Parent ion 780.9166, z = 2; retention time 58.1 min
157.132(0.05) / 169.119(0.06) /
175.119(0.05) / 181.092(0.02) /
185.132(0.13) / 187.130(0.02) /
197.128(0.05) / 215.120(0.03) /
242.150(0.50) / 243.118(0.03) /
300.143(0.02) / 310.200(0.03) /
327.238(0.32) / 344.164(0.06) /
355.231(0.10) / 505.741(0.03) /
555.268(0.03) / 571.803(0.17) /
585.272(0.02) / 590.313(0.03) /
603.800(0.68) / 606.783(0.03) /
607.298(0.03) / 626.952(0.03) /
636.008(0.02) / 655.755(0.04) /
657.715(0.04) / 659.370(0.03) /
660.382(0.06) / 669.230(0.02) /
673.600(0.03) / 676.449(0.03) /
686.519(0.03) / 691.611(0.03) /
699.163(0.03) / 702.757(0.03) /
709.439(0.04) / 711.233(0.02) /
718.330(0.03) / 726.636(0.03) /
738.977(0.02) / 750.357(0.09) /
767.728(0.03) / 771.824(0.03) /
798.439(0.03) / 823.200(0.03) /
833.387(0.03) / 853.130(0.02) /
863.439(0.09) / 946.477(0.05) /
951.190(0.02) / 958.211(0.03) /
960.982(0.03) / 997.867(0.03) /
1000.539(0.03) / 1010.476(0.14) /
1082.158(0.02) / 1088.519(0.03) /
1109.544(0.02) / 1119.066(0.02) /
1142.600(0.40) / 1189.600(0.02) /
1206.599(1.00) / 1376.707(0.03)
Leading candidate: ALGIPVM[+15.9949]LC[+57.0215]STAGVR (0.99)
Elemental formula: C66H117N19O20S2; Precursor mass error: +1.5 ppm; Explained intensity: 72%; Bond coverage: 8 of 14; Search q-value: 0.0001; Observed mass: 1559.819 Da; Residues whose order the peaks leave open: A1-L2, C9-V14
Fragment matches:
157.13,a2
175.12,y1
197.13,internal PV
242.15,b3
327.24,a4
344.16,internal PVM[+15.9949]
355.23,b4
505.74,y9++
571.80,y11-CH4SO++
603.80,y11++
750.36,y7
863.44,y8
946.48,y9-CH4SO
1010.48,y9
1109.54,y10
1142.60,y11-CH4SO
1206.60,y11
1376.71,y13

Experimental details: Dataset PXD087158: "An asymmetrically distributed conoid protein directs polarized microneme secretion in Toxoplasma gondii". The material is from Toxoplasma gondii ME49. Conditions of this sample: extract: streptavidin enrichment of biotinylated proteins, in-gel tryptic digest. Digest: trypsin.